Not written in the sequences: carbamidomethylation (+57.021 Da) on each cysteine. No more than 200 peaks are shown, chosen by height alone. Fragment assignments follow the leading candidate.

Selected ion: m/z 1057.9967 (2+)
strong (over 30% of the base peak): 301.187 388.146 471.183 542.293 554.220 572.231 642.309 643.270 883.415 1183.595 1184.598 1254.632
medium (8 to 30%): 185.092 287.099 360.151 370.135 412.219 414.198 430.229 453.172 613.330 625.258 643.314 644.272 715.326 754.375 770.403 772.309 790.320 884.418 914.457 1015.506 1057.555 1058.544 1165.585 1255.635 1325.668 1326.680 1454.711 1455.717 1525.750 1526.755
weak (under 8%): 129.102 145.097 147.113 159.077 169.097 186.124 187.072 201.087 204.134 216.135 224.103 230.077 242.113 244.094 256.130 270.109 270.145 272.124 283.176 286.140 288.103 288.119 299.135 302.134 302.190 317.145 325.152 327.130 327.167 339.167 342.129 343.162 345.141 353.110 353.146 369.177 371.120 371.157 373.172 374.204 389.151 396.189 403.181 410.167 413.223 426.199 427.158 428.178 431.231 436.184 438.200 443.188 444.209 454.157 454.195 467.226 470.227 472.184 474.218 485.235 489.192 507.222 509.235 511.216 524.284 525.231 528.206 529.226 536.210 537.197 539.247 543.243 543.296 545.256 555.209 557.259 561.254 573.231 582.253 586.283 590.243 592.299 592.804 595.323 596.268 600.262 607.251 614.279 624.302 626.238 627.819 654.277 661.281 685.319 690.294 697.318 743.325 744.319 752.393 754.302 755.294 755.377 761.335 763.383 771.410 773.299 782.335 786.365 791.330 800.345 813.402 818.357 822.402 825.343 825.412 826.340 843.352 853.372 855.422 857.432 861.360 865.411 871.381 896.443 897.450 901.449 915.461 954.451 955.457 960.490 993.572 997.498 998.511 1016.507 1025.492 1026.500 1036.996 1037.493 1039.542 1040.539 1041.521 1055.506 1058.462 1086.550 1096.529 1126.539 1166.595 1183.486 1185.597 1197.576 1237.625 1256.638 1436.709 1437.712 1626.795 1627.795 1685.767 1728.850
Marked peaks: 147.113 y1 +K; 204.134 y2 +G; 301.187 y3 +P; 430.229 y4 +E; 545.256 y5 +D; 642.309 y6 +P; 770.403 y7 +K; 857.432 y8 +S; 914.457 y9 +G; 1015.506 y10 +T; 1086.550 y11 +A; 1183.595 y12 +P; 592.299 y12^2+; 1254.632 y13 +A; 627.819 y13^2+; 1325.668 y14 +A; 1454.711 y15 +E; 1525.750 y16 +A; 763.383 y16^2+; 1626.795 y17 +T; 230.077 b2 +[+43.0058]-GE; 287.099 b3 +G; 388.146 b4 +T; 489.192 b5 +T; 590.243 b6 +T; 661.281 b7 +A; 790.320 b8 +E; 861.360 b9 +A; 1685.767 b18; 129.102 y1-18; 186.124 y2-18; 283.176 y3-18; 412.219 y4-18; 624.302 y6-18; 752.393 y7-18; 896.443 y9-18; 997.498 y10-18; 1165.585 y12-18; 1436.709 y15-18; 754.375 y16-18^2+; 855.422 y18-18^2+; 370.135 b4-18; 471.183 b5-18; 572.231 b6-18; 643.270 b7-18; 772.309 b8-18; 843.352 b9-18; 360.151 a4; 159.077 int(GT); 169.097 int(AP); 187.072 int(EG); 201.087 int(AE); 216.135 int(SK); 270.109 int(EGT-18); 270.145 int(PAT); 272.124 int(AEA); 288.119 int(EGT); 302.134 int(TAE); 317.145 int(ATGS); 327.167 int(PATG); 342.129 int(PDE); 343.162 int(AEAA); 369.177 int(EAAP); 373.172 int(TAEA); 374.204 int(TGSK); 403.181 int(TTAE); 414.198 int(PATGS); 470.227 int(KPDE); 542.293 int(PATGSK); 288.103 b3 iso1; 302.190 y3 iso1; 389.151 b4 iso1; 413.223 y4-18 iso1; 431.231 y4 iso1; 472.184 b5-18 iso1; 543.296 int(PATGSK) iso1; 573.231 b6-18 iso1; 592.804 y12^2+ iso1; 643.314 y6 iso1; 644.272 b7-18 iso1; 771.410 y7 iso1; 791.330 b8 iso1; 897.450 y9-18 iso1; 915.461 y9 iso1; 1016.507 y10 iso1; 1166.595 y12-18 iso1; 1184.598 y12 iso1; 1185.597 y12 iso2; 1255.635 y13 iso1; 1256.638 y13 iso2; 1326.680 y14 iso1; 1437.712 y15-18 iso1; 1455.717 y15 iso1; 1526.755 y16 iso1; 1627.795 y17 iso1
Top candidate: [+43.0058]-GEGTTTAEAAPATGSKPDEPGK 0.99
Calculated monoisotopic mass: 2113.9764 Da; Mass error: +1.2 ppm; Share of listed intensity explained: 68%; Bonds covered: 20 of 21; Protein: Neuromodulin (GAP43, P17677); Location: 82-103; Species: Homo sapiens

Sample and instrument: The sample under study is from Homo sapiens. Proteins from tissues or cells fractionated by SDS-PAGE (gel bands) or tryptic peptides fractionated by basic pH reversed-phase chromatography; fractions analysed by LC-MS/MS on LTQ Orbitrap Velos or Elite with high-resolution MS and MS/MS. Proteins were cut into peptides with trypsin. For these spectra the fragmentation method was HCD.